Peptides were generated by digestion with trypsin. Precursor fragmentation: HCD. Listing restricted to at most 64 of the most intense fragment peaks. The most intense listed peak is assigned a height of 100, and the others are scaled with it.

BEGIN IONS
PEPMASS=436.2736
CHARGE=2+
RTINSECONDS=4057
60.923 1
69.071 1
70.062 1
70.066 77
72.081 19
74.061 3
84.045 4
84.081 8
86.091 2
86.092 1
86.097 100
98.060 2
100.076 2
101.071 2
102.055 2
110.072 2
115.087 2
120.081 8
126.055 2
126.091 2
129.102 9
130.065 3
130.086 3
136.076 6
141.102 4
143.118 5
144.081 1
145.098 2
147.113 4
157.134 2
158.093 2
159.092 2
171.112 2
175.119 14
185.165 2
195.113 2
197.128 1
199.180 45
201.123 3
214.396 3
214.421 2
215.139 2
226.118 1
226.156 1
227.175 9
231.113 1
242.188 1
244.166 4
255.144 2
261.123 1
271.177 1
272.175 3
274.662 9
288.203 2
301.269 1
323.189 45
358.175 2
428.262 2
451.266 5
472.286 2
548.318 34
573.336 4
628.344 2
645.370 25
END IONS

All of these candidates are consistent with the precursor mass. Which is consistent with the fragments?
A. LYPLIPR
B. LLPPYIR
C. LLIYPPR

Answer: B
How many b and y ions match? 2 for A, 8 for B and 5 for C.

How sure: very likely, 95%
Peaks accounted for: 70.066 is Imm-P; 86.097 is Imm-L/I; 136.076 is Imm-Y; 158.093 is y1-NH3; 175.119 is y1; 195.113 is internal-PP; 199.180 is a2; 227.175 is b2; 261.123 is internal-PY; 271.177 is y2-NH3; 274.662 is y4(2+); 288.203 is y2; 323.189 is y5(2+); 358.175 is internal-PPY; 451.266 is y3; 548.318 is y4; 628.344 is y5-NH3; 645.370 is y5